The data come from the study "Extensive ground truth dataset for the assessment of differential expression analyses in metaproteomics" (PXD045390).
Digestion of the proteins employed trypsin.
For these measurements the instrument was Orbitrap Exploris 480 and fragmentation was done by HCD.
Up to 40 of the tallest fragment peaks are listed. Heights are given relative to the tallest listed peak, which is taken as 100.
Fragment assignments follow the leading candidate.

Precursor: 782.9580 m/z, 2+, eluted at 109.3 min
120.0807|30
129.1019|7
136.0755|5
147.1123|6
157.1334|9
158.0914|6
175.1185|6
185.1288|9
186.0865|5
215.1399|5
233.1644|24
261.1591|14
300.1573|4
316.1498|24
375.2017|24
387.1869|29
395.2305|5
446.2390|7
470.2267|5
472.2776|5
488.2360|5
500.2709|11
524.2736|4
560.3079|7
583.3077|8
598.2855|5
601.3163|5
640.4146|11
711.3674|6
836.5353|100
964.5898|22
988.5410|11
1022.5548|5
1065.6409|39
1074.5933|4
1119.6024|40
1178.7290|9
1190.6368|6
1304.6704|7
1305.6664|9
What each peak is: y8 (836.54), y10 (1065.64), b4 (387.19), b3 (316.15), y9 (964.59), b5 (500.27), y6 (640.41), y11 (1178.73), int(LA) (185.13), int(LA-CO) (157.13), b6-H2O (583.31), y1-NH3 (158.09), b7-H2O (711.37), y1 (175.12), b6 (601.32), a5 (472.28), b10 (1022.55), int(LT) (215.14), int(DLA) (300.16)
Ranked matches:
  SDLALTQPVPLAIAR (secure)
Molecular formula: C70H121N19O21
Monoisotopic mass: 1563.8984 Da
Matched intensity: 58%
Neutral mass: 1563.901 Da
Stretches of unproven order: S1-L3, P8-V9, L11-A14
Another precursor seems to contribute: FLNAPSVNDIVFTK (2+, m/z 782.93): y1 (147.11), b2 (261.16), b3 (375.20), y3 (395.23), b4 (446.24), y10 (1119.60), y11 (1190.64)